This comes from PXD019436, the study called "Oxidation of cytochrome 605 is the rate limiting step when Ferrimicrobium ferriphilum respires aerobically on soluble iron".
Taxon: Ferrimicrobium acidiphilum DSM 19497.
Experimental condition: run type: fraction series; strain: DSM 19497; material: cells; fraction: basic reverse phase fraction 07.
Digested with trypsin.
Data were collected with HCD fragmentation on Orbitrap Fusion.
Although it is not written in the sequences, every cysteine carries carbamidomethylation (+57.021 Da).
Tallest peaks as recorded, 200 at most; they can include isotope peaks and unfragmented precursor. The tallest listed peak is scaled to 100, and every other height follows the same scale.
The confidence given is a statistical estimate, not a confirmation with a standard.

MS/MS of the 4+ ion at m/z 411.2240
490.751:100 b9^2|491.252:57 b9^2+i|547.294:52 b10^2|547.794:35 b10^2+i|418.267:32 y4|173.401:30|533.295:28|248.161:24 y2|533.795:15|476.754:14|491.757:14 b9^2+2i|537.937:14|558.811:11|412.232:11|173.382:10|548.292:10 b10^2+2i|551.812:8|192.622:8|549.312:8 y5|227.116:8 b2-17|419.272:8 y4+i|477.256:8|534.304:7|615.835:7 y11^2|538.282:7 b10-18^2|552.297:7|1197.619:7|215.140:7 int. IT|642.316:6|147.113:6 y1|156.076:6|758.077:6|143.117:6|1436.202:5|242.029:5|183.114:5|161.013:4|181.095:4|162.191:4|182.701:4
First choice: SRPAEGRPELMGITK
Reliability: 0.90
PTMs: none; Calculated mass: 1640.8668 Da; Mass error: +0.0 ppm; Intensity explained: 62%; From protein: DNA-directed RNA polymerase subunit beta' (rpoC, A0A0D8FX28); Taxon: Ferrimicrobium acidiphilum; Termini: one end was not made by the enzyme